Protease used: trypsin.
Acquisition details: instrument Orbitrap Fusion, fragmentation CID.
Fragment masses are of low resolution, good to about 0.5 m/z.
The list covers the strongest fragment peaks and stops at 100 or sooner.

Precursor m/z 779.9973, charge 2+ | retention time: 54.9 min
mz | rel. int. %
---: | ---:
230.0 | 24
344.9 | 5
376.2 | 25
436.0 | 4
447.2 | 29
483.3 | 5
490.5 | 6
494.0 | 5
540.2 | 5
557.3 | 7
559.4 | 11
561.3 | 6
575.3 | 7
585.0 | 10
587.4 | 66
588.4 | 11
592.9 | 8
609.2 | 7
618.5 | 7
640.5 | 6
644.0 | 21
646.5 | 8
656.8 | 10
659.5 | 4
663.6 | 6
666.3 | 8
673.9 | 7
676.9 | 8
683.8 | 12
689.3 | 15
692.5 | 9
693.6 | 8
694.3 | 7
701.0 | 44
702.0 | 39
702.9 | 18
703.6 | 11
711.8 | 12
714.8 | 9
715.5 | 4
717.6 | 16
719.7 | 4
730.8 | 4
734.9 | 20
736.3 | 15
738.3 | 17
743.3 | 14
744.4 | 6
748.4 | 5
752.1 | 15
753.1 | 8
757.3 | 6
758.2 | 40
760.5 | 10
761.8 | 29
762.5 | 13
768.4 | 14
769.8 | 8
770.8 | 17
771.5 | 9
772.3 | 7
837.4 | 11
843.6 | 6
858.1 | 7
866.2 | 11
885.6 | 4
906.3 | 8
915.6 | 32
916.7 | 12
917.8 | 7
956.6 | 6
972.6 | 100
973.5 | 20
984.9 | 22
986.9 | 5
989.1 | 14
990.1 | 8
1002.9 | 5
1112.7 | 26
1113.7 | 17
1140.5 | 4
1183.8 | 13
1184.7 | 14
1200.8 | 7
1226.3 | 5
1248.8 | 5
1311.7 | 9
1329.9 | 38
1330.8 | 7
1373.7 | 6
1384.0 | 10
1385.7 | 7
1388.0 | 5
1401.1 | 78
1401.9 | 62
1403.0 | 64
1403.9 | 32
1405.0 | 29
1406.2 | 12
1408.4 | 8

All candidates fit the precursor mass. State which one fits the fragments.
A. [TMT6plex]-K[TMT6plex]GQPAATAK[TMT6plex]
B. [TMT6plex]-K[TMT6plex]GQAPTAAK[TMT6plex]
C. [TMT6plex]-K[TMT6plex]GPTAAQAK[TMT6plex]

Option C.

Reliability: very high, 99%
Assigned peaks:
972.6: y8
587.4: b1
915.6: y7
447.2: y2
1112.7: b7
376.2: y1
973.5: y8 isotope
1113.7: b7 isotope
770.8: prec-H2O^2
717.6: y5
1183.8: b8
916.7: y7 isotope
588.4: b1 isotope
559.4: a1
646.5: y4
557.3: y3-H2O
575.3: y3
885.6: a5